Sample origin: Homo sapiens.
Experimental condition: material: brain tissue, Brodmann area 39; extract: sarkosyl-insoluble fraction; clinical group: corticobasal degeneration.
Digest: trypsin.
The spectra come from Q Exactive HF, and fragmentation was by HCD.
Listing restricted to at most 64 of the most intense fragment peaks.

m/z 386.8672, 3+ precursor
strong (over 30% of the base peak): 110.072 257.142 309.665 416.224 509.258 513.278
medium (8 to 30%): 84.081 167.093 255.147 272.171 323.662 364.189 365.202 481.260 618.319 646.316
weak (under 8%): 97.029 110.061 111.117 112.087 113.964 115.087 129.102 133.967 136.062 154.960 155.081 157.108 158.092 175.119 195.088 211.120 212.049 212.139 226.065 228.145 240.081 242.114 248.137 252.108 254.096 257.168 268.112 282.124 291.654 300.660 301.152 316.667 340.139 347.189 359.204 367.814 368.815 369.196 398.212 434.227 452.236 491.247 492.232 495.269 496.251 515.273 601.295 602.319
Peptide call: RAHSGHPGSPR
P(correct): 0.99
Modified residues: none
Molecular formula: C47H75N21O14
Error: -0.4 ppm
Backbone bonds with an ion: 9 of 10
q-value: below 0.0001
Protein: Proline-rich transmembrane protein 2 (PRRT2, Q7Z6L0)
Protein positions: 230-240
Precursor neutral mass: 1157.580 Da
Order not shown by the fragments: R1-A2
Annotated peaks: 110.072 -> imm. H, 513.278 -> y5, 257.142 -> y5(2+), 509.258 -> b5, 416.224 -> y4, 646.316 -> b6, 618.319 -> a6, 255.147 -> y2-NH3, 167.093 -> int. GH-CO, 272.171 -> y2, 481.260 -> a5, 365.202 -> b3, 323.662 -> b6(2+), 496.251 -> y5-NH3, 175.119 -> y1, 359.204 -> y3, 112.087 -> imm. R-NH3, 492.232 -> b5-NH3, 316.667 -> y6-H2O(2+), 248.137 -> y5-H2O(2+), 491.247 -> b5-H2O, 155.081 -> int. PG, 452.236 -> b4, 495.269 -> y5-H2O, 158.092 -> y1-NH3, 242.114 -> int. PGS, 434.227 -> b4-H2O, 228.145 -> b2, 398.212 -> y4-H2O, 195.088 -> int. GH, 157.108 -> y1-H2O, 211.120 -> b2-NH3